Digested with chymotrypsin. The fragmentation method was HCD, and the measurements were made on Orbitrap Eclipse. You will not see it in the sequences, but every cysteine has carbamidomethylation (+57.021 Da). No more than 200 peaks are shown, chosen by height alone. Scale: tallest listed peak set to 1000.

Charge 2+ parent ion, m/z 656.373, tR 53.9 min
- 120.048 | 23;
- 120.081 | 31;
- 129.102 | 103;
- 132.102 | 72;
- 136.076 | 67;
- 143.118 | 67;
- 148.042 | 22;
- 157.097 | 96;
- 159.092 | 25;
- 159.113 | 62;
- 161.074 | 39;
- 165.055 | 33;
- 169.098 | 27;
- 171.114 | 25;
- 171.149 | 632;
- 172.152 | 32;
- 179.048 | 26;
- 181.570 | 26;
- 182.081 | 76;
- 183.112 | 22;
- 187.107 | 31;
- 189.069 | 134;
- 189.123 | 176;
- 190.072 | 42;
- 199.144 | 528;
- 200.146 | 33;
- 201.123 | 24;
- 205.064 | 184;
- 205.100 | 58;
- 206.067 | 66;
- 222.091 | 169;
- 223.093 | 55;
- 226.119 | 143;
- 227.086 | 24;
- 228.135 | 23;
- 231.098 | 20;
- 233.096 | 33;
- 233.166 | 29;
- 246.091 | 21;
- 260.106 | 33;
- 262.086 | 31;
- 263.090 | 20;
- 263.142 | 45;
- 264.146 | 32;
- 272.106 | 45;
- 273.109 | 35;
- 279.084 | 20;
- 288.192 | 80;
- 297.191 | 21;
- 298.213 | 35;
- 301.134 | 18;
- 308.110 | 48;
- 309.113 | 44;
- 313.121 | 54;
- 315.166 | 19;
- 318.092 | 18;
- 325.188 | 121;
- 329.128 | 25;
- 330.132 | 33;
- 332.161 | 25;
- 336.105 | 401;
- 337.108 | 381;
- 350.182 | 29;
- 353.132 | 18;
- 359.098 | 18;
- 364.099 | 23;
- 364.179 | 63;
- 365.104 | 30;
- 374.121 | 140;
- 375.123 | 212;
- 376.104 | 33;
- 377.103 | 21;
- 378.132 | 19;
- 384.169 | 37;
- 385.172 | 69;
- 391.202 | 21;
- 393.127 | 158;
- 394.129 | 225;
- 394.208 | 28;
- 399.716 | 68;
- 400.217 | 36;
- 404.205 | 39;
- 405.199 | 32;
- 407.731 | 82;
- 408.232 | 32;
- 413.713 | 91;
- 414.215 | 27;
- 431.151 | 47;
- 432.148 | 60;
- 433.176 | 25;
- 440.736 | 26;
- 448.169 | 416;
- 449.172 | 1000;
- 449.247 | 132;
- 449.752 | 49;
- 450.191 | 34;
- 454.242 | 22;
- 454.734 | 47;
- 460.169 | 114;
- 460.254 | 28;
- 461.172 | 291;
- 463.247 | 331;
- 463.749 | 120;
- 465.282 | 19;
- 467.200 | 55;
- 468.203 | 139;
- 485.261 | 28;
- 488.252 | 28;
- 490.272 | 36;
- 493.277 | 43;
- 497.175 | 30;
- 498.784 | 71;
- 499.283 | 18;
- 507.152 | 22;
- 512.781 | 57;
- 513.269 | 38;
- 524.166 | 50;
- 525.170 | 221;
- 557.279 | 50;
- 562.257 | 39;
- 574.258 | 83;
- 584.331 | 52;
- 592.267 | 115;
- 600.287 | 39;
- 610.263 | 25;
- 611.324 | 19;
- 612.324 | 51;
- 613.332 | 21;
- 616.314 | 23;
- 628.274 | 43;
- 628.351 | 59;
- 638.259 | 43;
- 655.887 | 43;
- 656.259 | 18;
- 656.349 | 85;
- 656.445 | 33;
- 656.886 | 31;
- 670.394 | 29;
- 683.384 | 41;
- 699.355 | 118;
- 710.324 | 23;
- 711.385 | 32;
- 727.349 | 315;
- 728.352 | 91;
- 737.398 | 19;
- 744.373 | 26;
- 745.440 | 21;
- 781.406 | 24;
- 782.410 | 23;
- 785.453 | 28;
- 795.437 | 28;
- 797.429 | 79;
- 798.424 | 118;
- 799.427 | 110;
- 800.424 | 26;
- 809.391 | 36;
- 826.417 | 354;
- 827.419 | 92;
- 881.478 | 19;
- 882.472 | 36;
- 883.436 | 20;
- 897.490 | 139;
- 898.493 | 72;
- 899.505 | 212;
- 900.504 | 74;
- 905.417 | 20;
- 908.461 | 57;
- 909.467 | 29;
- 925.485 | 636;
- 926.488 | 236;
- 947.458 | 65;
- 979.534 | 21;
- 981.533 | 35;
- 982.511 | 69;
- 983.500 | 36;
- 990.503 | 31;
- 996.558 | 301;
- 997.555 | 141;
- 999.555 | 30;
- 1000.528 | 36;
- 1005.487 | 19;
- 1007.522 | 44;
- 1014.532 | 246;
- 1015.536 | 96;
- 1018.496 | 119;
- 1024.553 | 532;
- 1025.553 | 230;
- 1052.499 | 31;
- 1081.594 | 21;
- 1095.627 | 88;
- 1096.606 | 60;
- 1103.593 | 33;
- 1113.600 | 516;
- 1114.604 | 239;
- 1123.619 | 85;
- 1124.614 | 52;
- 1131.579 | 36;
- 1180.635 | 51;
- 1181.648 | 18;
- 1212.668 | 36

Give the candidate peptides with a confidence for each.
VVVDNRNQVVGL (confident, 99%)

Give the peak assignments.
y_1 132.102; y_2 189.123; y_3 288.192; y_8 899.505; y_9 1014.532; y_10 1113.600; y_11 1212.668; b_2 199.144; b_3 298.213; b_6 683.384; b_7 797.429; b_8 925.485; b_8^2+ 463.247; b_9 1024.553; b_9^2+ 512.781; b_10 1123.619; b_11 1180.635; y_2-H2O 171.114; y_8-NH3 882.472; b_8-NH3 908.461; b_8-H2O^2+ 454.242; b_8-NH3^2+ 454.734; b_9-NH3 1007.522; a_2 171.149; a_8 897.490; a_9 996.558; a_10 1095.627; a_2 M+1 172.152; b_2 M+1 200.146; b_8^2+ M+1 463.749; a_8 M+1 898.493; y_8 M+1 900.504; b_8-NH3 M+1 909.467; b_8 M+1 926.488; a_9 M+1 997.555; y_9 M+1 1015.536; b_9 M+1 1025.553; y_10 M+1 1114.604; b_10 M+1 1124.614; b_11 M+1 1181.648

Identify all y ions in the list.
y1, y2, y3, y8, y9, y10 and y11.